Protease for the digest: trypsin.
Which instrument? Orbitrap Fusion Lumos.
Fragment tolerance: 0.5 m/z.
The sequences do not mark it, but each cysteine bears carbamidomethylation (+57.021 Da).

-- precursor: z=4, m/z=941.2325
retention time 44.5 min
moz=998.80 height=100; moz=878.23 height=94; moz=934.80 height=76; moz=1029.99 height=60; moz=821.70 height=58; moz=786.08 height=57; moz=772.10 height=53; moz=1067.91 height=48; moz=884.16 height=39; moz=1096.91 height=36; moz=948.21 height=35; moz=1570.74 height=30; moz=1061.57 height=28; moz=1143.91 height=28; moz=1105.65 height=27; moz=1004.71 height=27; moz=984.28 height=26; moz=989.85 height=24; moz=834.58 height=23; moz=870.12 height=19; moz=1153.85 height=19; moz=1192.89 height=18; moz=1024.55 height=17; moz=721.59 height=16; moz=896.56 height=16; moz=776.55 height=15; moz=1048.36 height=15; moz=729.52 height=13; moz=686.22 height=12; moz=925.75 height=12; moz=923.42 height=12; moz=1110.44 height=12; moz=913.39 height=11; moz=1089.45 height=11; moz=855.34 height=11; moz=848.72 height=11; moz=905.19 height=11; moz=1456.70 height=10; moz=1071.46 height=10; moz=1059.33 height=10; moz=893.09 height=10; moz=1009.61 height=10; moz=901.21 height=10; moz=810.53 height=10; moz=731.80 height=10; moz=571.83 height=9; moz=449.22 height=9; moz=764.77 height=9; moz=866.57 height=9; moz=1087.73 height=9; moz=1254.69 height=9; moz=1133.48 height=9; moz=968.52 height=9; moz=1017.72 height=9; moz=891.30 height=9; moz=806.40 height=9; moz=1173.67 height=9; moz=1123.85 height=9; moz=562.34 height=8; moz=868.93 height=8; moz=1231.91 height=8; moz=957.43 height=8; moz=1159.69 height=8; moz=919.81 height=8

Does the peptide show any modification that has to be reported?
The answer is no.

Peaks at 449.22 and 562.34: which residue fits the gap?
gap=113.12; residue=leucine or isoleucine (L/I); residue mass=113.08

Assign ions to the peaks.
| m/z | ion |
|---|---|
| 957.43 | y8 |
| 571.83 | y10++ |
| 721.59 | y13++ |
| 772.10 | y14++ |
| 821.70 | y15++ |
| 878.23 | y16++ |
| 934.80 | y17++ |
| 998.80 | y18++ |
| 1048.36 | y19++ |
| 1096.91 | y20++ |
| 1153.85 | y21++ |
| 984.28 | y26+++ |
| 1029.99 | y27+++ |
| 1067.91 | y28+++ |
| 1143.91 | y30+++ |
| 1192.89 | y31+++ |
| 449.22 | b4 |
| 562.34 | b5 |
| 1456.70 | b12 |
| 1570.74 | b13 |
| 786.08 | b13++ |
| 834.58 | b14++ |
| 884.16 | b15++ |
| 948.21 | b16++ |
| 1004.71 | b17++ |
| 1110.44 | b19++ |
| 1254.69 | y11-NH3 |
| 923.42 | b8-H2O |

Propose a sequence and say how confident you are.
DAFDIIHERTEENPVQILVTAVENAAPREETVR
Chance of being right: 0.99

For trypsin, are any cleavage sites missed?
Missed cleavage count: 2; located after R9 and R28.